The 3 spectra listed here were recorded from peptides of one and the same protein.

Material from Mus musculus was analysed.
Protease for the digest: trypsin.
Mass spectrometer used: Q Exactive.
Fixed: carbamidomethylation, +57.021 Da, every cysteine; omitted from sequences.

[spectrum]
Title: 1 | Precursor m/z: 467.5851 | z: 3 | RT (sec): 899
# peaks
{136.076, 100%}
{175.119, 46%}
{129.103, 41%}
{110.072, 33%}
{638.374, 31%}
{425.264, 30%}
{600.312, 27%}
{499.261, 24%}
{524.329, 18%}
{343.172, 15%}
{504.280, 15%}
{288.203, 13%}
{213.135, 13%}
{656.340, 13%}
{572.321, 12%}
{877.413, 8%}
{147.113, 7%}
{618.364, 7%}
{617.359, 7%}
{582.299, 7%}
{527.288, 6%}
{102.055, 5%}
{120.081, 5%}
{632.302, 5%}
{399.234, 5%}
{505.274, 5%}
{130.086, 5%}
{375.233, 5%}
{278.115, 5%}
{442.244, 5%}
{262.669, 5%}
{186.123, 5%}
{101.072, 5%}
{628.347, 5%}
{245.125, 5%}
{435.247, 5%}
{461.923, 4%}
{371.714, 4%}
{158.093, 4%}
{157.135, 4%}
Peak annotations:
y1 +R	175.12
y2 +L	288.20
y3 +H	425.26
y3++	213.14
y4 +V	524.33
y4++	262.67
y5 +N	638.37
b3 +RGE	343.17
b4 +V	442.24
b5 +G	499.26
b6 +T	600.31
b8 +YN	877.41
y1-NH3	158.09
b6-H2O	582.30
YN internal	278.12
Imm-E	102.06
Imm-H	110.07
Imm-Y	136.08
Suggested sequence: RGEVGTYNVHLR
Probability: 99%

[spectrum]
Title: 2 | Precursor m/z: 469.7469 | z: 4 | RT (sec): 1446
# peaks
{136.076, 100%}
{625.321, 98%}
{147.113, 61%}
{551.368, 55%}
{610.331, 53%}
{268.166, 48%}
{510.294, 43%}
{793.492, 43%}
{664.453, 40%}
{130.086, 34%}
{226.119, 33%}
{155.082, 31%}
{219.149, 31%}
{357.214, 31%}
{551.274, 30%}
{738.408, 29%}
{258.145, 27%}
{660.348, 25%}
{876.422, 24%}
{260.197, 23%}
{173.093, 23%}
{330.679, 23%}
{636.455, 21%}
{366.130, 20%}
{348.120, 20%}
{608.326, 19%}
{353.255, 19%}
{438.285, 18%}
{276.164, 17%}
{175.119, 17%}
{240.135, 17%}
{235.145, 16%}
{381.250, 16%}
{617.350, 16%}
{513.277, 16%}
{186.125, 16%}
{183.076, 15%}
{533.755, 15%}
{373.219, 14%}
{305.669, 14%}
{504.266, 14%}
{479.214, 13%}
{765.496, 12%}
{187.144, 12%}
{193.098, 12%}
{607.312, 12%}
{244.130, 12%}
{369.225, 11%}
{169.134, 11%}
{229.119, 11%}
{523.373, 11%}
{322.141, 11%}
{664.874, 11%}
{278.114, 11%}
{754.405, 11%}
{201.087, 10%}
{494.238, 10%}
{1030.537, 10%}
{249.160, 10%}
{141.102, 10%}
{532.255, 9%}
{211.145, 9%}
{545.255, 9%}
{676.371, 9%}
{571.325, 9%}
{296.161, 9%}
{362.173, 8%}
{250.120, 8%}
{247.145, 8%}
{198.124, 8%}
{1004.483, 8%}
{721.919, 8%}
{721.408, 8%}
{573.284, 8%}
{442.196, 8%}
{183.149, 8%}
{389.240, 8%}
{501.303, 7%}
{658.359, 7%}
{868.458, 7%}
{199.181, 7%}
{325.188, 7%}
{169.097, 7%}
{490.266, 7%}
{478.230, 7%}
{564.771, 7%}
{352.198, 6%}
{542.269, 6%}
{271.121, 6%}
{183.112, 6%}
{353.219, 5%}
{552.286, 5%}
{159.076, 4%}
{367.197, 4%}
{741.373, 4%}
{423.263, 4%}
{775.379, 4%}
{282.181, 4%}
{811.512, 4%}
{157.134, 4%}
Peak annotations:
y1 +K	147.11
y5	660.35
y5++	330.68
y6 +D	775.38
y7 +T	876.42
y8 +Q	1004.48
y9++ +P	551.27
b2 +FV	247.15
b3 +D	362.17
b4 +K	490.27
b6 +VS	676.37
y1-NH3	130.09
y2-H2O	258.15
y8-NH3++	494.24
y9-H2O++	542.27
b5-H2O	571.33
b6-H2O	658.36
a2	219.15
Suggested sequence: FVDKVSVPQTDMRPEK
Probability: 99%

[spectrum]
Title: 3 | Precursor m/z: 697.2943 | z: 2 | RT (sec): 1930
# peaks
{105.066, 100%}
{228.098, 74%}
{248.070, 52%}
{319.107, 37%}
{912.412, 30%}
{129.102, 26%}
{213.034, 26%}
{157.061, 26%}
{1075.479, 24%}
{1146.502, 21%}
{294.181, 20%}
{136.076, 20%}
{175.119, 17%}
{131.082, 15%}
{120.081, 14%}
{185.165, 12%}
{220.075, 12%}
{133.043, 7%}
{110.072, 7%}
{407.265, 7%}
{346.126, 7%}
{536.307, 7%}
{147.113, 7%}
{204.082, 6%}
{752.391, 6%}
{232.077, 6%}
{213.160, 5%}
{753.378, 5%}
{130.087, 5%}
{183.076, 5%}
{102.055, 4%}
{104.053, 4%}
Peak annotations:
y1 +K	147.11
y2 +F	294.18
y3 +L	407.27
y4 +E	536.31
y7 +CTD	912.41
y8 +Y	1075.48
b2 +SC	248.07
b3 +A	319.11
y1-H2O	129.10
y1-NH3	130.09
a2	220.08
CA-CO internal	204.08
CA internal	232.08
TDE internal	346.13
Imm-E	102.06
Imm-F	120.08
Imm-C(cam)	133.04
Imm-Y	136.08
Suggested sequence: SCAYCTDELFK
Probability: 99%

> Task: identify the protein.
Integrin beta-4 (Itgb4, A2A863).